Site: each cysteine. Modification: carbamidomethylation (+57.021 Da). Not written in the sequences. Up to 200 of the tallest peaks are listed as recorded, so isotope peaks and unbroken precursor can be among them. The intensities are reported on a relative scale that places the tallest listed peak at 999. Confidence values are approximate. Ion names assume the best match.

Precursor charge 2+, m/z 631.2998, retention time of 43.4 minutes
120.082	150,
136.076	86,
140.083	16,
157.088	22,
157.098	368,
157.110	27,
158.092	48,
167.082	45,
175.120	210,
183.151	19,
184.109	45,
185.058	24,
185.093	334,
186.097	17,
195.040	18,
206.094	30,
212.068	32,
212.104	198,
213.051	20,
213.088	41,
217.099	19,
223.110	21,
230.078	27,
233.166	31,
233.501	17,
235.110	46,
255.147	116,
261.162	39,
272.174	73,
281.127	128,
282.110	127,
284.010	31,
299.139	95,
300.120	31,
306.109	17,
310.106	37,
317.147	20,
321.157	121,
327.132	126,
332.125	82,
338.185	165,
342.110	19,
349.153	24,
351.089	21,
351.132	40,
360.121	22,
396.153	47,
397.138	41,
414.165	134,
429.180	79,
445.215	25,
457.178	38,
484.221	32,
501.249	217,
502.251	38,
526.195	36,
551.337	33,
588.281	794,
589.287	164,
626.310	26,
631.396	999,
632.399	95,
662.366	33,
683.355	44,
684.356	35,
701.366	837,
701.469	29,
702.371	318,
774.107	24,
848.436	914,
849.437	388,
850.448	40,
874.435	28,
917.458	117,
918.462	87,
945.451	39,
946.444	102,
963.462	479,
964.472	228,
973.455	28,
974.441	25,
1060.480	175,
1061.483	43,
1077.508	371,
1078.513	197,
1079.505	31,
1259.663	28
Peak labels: {"120.082": "immonium F", "136.076": "immonium Y", "157.098": "a2", "157.110": "y1-H2O", "158.092": "y1-NH3", "167.082": "b2-H2O", "175.120": "y1", "184.109": "internal PN-CO", "185.093": "b2", "186.097": "b2 iso1", "212.104": "internal PN", "230.078": "internal NN(+0.98)", "233.166": "internal FL-CO", "261.162": "internal FL", "281.127": "b3-H2O", "282.110": "b3-NH3", "299.139": "b3", "321.157": "y2-NH3", "327.132": "internal PNN(+0.98)", "338.185": "y2", "396.153": "b4-H2O", "397.138": "b4-NH3", "414.165": "b4", "484.221": "y3-NH3", "501.249": "y3", "502.251": "y3 iso1", "588.281": "y4", "589.287": "y4 iso1", "683.355": "y5-H2O", "684.356": "y5-H2O iso1", "701.366": "y5", "702.371": "y5 iso1", "848.436": "y6", "849.437": "y6 iso1", "850.448": "y6 iso2", "945.451": "y7-H2O", "946.444": "y7-NH3", "963.462": "y7", "964.472": "y7 iso1", "1060.480": "y8-NH3", "1061.483": "y8-NH3 iso1", "1077.508": "y8", "1078.513": "y8 iso1"}
Candidate sequences:
1. SPNN(+0.98)FLSYYR: very strong
Modified residues: deamidation on N4; Elemental formula: C58H80N14O18; Theoretical neutral mass: 1260.5775 Da; Matched intensity: 75%; Backbone bonds with an ion: 8 of 9

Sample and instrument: Organism of origin: Homo sapiens. Enzyme used for proteolysis: trypsin. Fragmentation: HCD.